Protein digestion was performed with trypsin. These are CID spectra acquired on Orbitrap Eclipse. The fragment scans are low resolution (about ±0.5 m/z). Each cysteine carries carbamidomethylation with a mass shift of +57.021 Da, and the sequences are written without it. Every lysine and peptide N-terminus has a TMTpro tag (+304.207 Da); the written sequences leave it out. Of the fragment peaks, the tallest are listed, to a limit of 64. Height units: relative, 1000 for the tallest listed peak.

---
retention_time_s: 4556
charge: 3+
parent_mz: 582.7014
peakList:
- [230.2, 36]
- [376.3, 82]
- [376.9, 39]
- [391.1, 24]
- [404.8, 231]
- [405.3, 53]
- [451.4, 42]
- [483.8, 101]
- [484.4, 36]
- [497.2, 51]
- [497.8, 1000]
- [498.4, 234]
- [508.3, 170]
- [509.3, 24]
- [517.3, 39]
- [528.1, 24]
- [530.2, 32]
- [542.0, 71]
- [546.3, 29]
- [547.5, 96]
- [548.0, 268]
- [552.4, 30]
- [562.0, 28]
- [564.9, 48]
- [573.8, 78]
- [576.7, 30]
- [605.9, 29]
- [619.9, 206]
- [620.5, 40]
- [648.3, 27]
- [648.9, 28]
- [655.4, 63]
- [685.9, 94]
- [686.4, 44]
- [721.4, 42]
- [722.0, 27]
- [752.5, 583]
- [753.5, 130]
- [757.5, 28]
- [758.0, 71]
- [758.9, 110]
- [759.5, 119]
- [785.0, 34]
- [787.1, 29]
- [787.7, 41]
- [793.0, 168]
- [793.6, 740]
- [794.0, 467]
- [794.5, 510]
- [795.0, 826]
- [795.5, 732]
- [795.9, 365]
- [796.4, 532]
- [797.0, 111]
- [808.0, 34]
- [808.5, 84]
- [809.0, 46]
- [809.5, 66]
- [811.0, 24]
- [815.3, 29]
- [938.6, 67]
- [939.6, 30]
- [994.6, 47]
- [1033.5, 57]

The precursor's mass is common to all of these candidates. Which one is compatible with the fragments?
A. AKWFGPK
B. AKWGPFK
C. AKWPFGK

AKWPFGK, candidate C. b and y ions that find a matching peak: 12 for A, 11 for B and 15 for C.

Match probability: 0.99
Matched peaks: y1+ = 451.4, y2+ = 508.3, y3+ = 655.4, y4+ = 752.5, y4++ = 376.9, y5+ = 938.6, y6++ = 685.9, b1+ = 376.3, b2+ = 808.5, b2++ = 404.8, b3+ = 994.6, b3++ = 497.8, b5++ = 619.9, b6++ = 648.3, y2+ isotope = 509.3, y4+ isotope = 753.5, y5+ isotope = 939.6